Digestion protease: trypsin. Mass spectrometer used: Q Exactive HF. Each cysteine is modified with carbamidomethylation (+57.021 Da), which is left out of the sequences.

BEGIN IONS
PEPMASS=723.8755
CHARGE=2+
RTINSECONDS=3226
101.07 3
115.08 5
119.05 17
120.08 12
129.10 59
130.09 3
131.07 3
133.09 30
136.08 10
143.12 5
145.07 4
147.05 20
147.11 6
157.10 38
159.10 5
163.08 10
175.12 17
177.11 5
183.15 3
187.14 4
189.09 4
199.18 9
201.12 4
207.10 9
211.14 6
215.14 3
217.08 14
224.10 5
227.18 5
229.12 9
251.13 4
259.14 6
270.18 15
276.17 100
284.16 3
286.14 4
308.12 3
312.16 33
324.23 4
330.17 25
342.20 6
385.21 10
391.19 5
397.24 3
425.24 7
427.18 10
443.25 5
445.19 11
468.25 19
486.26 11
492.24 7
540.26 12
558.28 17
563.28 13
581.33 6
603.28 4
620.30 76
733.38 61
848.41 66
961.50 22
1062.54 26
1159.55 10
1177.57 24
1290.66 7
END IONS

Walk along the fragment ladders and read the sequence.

The 2+ precursor at m/z 723.8755 corresponds to a neutral mass of 1445.736 Da.

y ions: C-terminus first, starting mass water plus a proton (19.018):
y1 175.12: +156.10 = R
y2 276.17: +101.05 = T
y3 391.19: +115.02 = D
y4 492.24: +101.05 = T
y5 563.28: +71.04 = A
y6 620.30: +57.02 = G
y7 733.38: +113.08 = L/I
y8 848.41: +115.03 = D
y9 961.50: +113.09 = L/I
y10 1062.54: +101.04 = T
y11 1177.57: +115.03 = D
y12 1290.66: +113.09 = L/I
Delta (MH+ - last y): 156.08 = perhaps R, or G + V (order unknown)

In the b series, reading runs from the N-terminus and begins at a proton (1.007):
b? 157.10: +156.09 = perhaps R, or G + V (order unknown)
b? 270.18: +113.08 = L/I
b? 385.21: +115.03 = D
b? 486.26: +101.05 = T

So far the sequence reads [gap 156.09]LDTLDLGATDTR, with masses in place of the unread parts. Mass does not tell L from I, so L stands for either.

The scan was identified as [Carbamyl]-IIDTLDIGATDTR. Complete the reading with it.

[Carbamyl]-I accounts for the 156.09 gap (calc. 156.090).
Its calculated mass is 1445.736 Da, and the precursor gives 1445.736.

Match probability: 0.90
Peak assignments: y2 at 276.17, y6 at 620.30, y8 at 848.41, y7 at 733.38, a1 at 129.10, b1 at 157.10, int(IDT-18) at 312.16, y10 at 1062.54, int(IDT) at 330.17, y11 at 1177.57, y9 at 961.50, b4-18 at 468.25, y1 at 175.12, b2 at 270.18, int(DT) at 217.08, y5 at 563.28, int(DTLD) at 445.19, b4 at 486.26, b3 at 385.21, int(ID) at 229.12, y12 at 1290.66, y4 at 492.24, int(LDI) at 342.20, b5-18 at 581.33, y2-17 at 259.14, y3 at 391.19, int(IDTL) at 443.25, int(TL-28) at 187.14, int(ID-28) at 201.12, y6-17 at 603.28, int(DIG) at 286.14, int(TL) at 215.14